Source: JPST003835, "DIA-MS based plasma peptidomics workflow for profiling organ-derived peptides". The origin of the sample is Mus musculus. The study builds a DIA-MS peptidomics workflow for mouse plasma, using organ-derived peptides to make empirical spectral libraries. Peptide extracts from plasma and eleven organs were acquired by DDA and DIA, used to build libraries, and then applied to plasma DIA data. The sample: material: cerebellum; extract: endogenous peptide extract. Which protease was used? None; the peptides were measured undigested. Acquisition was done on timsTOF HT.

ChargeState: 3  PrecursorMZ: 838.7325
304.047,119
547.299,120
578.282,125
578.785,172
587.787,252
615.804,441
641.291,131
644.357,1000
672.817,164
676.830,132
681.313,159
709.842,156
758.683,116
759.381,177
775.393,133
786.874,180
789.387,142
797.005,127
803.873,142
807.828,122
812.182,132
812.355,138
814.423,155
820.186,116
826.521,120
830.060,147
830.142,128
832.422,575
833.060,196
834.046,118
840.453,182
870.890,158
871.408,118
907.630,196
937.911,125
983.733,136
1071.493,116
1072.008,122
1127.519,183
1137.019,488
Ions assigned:
  547.299 y4+
  644.357 y5+
  775.393 y6+
  832.422 y7+
  1071.493 y21++
  1137.019 y22++
  759.381 b7+
  615.804 b13++
  681.313 b14++
  578.282 b12-H2O++
  578.785 b12-NH3++
  672.817 b14-NH3++
  833.060 prec-NH3+++
Best hit: LQMGSNKGASQAGMTGYGMPRQIM [90%]
Modifications: none; Chemical formula: C103H172N32O33S4; Monoisotopic mass: 2513.1647 Da; Intensity explained: 50%; Cleavages seen: 9 of 23; Organism: Mus musculus